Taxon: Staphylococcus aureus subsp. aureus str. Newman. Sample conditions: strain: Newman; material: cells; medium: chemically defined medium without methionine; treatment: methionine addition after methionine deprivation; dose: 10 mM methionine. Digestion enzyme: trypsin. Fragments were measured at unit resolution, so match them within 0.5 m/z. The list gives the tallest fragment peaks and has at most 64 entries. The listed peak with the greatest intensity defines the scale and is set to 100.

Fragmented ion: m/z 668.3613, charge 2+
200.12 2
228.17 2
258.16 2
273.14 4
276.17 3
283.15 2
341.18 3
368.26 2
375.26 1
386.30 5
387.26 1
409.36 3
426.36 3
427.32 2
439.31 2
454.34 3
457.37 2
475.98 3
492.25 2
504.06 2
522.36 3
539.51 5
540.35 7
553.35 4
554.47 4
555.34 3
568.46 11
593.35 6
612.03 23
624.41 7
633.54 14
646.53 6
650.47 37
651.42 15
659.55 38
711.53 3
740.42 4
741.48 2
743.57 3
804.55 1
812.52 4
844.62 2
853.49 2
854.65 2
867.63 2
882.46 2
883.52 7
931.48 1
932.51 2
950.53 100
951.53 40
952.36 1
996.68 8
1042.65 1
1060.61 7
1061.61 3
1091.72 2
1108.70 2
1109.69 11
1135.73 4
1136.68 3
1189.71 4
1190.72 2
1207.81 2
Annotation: 276.17: y2; 368.26: b4-H2O; 386.30: b4; 475.98: y8²⁺; 492.25: y4; 568.46: y10²⁺ or a6; 593.35: y5; 612.03: y11²⁺; 659.55: precursor-H2O²⁺; 740.42: y6; 741.48: y6 M+1; 743.57: b7; 932.51: y8-H2O; 950.53: y8; 951.53: y8 M+1; 1042.65: b10-H2O; 1135.73: y10; 1136.68: y10 M+1; 1189.71: b11; 1190.72: b11 M+1
Proposed sequence: ISGKPLFTSEEK
Est. probability: 0.99
Molecular formula: C60H98N14O20 | Bonds covered: 8 of 11 | Protein: Peptide methionine sulfoxide reductase MsrB (msrB, A6QGX4) | Protein's organism: Staphylococcus aureus | Observed mass: 1334.708 Da | Residues the ladder does not order: G3-K4, P5-L6, S9-E10